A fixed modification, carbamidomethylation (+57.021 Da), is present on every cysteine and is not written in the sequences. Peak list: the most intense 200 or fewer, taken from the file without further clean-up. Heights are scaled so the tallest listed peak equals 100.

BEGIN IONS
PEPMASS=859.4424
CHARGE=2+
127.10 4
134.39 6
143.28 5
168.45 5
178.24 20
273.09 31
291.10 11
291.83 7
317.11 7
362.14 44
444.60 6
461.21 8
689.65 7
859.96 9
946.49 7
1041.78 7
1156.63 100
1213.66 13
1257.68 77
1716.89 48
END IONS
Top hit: (+42.01)-TM(+15.99)AVTPITLSGNLGER
Estimated confidence: highly likely
Modifications: acetylation on the N-terminus and oxidation on M2
Chemical formula: C72H124N20O26S
Calculated monoisotopic mass: 1716.8716 Da
Precursor mass error: -0.8 ppm
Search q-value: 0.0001
Organism: Trichoplusia ni
Measured neutral mass: 1716.870 Da
Matched peaks:
946.49: y9
1156.63: y11
1257.68: y12
291.10: b2
362.14: b3
461.21: b4
273.09: b2-H2O

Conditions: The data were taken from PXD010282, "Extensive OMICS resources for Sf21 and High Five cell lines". Species listed for the study: Spodoptera frugiperda and Trichoplusia ni. Experimental condition: strain: High Five; material: cells; extract: tryptic peptides, high pH reversed-phase prefractionated; method: MaxQuant Andromeda peak list, HCD FTMS. Peptides were generated by digestion with trypsin. Where isotope peaks gave a fragment's charge, it was converted to its singly charged m/z.